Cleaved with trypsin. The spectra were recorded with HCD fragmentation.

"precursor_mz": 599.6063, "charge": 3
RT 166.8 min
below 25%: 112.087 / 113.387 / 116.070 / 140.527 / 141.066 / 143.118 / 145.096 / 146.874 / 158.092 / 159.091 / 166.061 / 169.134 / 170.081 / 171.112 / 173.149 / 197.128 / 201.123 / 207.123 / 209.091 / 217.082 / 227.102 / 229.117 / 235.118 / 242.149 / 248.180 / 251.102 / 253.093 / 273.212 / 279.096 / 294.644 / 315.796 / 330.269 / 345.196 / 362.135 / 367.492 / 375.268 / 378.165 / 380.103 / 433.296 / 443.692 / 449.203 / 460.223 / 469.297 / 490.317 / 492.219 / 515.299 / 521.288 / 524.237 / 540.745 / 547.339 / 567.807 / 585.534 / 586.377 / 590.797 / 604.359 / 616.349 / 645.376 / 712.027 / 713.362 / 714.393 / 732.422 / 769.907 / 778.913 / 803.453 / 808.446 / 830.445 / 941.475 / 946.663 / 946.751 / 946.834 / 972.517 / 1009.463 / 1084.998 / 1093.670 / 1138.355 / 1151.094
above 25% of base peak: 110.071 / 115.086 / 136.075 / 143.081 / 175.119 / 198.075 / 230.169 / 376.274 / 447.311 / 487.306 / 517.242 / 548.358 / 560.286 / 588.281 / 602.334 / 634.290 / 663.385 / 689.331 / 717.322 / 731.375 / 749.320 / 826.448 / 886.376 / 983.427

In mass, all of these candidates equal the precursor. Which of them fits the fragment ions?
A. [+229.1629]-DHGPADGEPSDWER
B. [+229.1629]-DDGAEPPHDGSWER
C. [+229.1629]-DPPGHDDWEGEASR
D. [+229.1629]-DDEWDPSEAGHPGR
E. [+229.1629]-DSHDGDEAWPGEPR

[+229.1629]-DDGAEPPHDGSWER, choice B.

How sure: high, 99%
Peak identities:
- immonium H, 110.071
- immonium R-NH3, 112.087
- y1-NH3, 158.092
- immonium W, 159.091
- y1, 175.119
- cleaved tag, 230.169
- b1, 345.196
- y7^2, 443.692
- b2, 460.223
- y8^2, 492.219
- b3, 517.242
- y9^2, 540.745
- a4, 560.286
- b4, 588.281
- y5, 634.290
- a5, 689.331
- b5, 717.322
- y6, 749.320
- y7, 886.376
- y8, 983.427